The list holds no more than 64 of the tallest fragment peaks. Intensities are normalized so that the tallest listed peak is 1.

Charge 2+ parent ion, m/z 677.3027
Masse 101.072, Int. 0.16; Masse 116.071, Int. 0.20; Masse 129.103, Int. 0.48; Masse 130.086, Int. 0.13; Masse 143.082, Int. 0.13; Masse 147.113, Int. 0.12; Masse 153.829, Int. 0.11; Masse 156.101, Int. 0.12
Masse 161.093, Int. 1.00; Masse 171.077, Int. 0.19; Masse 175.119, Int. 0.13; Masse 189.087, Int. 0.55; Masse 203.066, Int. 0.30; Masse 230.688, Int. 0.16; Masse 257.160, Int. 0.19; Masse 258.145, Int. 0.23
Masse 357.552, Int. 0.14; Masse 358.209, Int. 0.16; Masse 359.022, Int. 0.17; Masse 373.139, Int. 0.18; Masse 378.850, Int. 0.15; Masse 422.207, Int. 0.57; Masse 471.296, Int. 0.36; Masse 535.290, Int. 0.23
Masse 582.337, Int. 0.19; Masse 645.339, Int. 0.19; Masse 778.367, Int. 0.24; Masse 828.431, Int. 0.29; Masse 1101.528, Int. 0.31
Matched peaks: {"imm. Q": 101.072, "y1-H2O+": 129.103, "y1-NH3+": 130.086, "y1+": 147.113, "a2+": 161.093, "b2-H2O+": 171.077, "b2+": 189.087, "internal SD": 203.066, "y2-H2O+": 257.160, "y2-NH3+": 258.145, "y3-CH4SO+": 358.209, "b4-H2O+": 373.139, "y3+": 422.207, "y4-CH4SO+": 471.296, "y4+": 535.290, "y6+": 778.367}
Putative peptide: TSDSANDQLM(ox)QK
Confidence in the match: fairly confident, 90%
Other candidates: none found
Modifications: oxidation on M10
Calculated mass: 1352.5878 Da
Cleavages seen: 5 of 11
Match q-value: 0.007
Order taken from the database: T1-S2, D3-N6, D7-Q8, M10-Q11

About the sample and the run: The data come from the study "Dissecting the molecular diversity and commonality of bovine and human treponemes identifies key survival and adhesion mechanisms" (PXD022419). Experimental condition: material: cell pellet. Enzyme used for proteolysis: trypsin. Note that the instrument was Q Exactive.